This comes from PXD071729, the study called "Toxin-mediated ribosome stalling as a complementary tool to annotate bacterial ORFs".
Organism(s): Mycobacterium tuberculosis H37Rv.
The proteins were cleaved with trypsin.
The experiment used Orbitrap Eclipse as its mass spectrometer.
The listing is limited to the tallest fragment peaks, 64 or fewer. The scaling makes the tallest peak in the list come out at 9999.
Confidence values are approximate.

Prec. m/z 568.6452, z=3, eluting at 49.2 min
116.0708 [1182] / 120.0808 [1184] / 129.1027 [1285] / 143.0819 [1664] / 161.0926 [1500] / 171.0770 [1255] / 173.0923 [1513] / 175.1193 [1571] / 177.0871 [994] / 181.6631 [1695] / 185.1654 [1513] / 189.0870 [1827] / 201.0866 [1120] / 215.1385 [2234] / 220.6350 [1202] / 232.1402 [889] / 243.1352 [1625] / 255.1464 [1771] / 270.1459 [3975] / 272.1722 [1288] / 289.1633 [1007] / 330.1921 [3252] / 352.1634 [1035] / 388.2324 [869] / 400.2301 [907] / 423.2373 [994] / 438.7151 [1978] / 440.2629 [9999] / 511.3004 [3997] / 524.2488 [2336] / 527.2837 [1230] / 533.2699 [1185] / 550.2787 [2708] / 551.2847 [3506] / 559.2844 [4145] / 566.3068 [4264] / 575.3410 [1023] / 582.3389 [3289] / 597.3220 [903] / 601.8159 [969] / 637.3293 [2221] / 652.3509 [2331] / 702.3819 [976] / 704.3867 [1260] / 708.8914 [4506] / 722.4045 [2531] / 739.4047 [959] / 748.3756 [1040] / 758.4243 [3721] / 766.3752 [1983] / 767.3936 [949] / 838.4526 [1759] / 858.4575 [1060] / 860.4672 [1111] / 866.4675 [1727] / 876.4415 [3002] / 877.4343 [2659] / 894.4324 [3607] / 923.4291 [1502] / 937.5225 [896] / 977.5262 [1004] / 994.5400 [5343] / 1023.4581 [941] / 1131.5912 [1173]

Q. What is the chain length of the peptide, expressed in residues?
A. A total of 17 residues.

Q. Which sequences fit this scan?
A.
  STVITAHGVQQAAPAPR [very high, 99%]

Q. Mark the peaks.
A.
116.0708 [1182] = ? / 120.0808 [1184] = ? / 129.1027 [1285] = ? / 143.0819 [1664] = int(AA) / 161.0926 [1500] = a2 / 171.0770 [1255] = b2-H2O / 173.0923 [1513] = int(TA) / 175.1193 [1571] = y1 / 177.0871 [994] = ? / 181.6631 [1695] = ? / 185.1654 [1513] = ? / 189.0870 [1827] = b2 / 201.0866 [1120] = ? / 215.1385 [2234] = int(IT) / 220.6350 [1202] = y4 2+ / 232.1402 [889] = ? / 243.1352 [1625] = ? / 255.1464 [1771] = y2-NH3 / 270.1459 [3975] = b3-H2O / 272.1722 [1288] = y2 / 289.1633 [1007] = ? / 330.1921 [3252] = ? / 352.1634 [1035] = ? / 388.2324 [869] = ? / 400.2301 [907] = ? / 423.2373 [994] = y4-NH3 / 438.7151 [1978] = ? / 440.2629 [9999] = y4 / 511.3004 [3997] = y5 / 524.2488 [2336] = ? / 527.2837 [1230] = ? / 533.2699 [1185] = ? / 550.2787 [2708] = ? / 551.2847 [3506] = ? / 559.2844 [4145] = ? / 566.3068 [4264] = y11 2+ / 575.3410 [1023] = ? / 582.3389 [3289] = y6 / 597.3220 [903] = b12 2+ / 601.8159 [969] = y12 2+ / 637.3293 [2221] = ? / 652.3509 [2331] = y13 2+ / 702.3819 [976] = ? / 704.3867 [1260] = ? / 708.8914 [4506] = y14 2+ / 722.4045 [2531] = ? / 739.4047 [959] = ? / 748.3756 [1040] = ? / 758.4243 [3721] = y15 2+ / 766.3752 [1983] = ? / 767.3936 [949] = ? / 838.4526 [1759] = y8 / 858.4575 [1060] = ? / 860.4672 [1111] = ? / 866.4675 [1727] = b9 / 876.4415 [3002] = ? / 877.4343 [2659] = ? / 894.4324 [3607] = ? / 923.4291 [1502] = ? / 937.5225 [896] = y9 / 977.5262 [1004] = y10-NH3 / 994.5400 [5343] = b10 / 1023.4581 [941] = ? / 1131.5912 [1173] = y11

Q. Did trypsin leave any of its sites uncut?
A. Count: 0.

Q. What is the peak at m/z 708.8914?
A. The peak at m/z 708.8914 is the ion y14 2+, which here means the last 14 residues (ITAHGVQQAAPAPR), charge 2+.

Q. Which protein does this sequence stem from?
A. Alpha-methylacyl-CoA racemase (far, I6Y8Y0), residues 319 to 335.